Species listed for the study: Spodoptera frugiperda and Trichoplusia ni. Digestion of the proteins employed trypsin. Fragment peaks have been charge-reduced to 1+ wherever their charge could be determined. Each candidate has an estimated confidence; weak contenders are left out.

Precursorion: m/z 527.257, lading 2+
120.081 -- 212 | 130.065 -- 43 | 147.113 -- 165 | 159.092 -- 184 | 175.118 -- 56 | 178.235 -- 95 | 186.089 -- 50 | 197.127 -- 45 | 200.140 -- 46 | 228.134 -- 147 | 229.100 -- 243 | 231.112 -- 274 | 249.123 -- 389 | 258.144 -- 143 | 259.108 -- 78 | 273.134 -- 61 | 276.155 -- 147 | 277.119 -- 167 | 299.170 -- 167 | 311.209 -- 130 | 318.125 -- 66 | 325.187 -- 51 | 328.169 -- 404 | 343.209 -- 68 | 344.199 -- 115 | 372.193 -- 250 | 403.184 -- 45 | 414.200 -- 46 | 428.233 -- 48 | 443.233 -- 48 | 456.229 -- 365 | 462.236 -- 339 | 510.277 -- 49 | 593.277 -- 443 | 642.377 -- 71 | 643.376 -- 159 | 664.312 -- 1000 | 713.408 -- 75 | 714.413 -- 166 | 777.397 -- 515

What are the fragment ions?
y_5 664.312 | y_6 777.397 | y_4 593.277 | a_2 249.123 | y_3 462.236 | b_3-H2O 372.193 | immonium F 120.081 | immonium W 159.092 | b_2 277.119 | y_1 147.113 | y_2 276.155 | y_2-H2O 258.144 | b_2-H2O 259.108 | int. MW 318.125 | b_4-H2O 443.233

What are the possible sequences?
EFIAMWEK
ID confidence: almost certain, 99%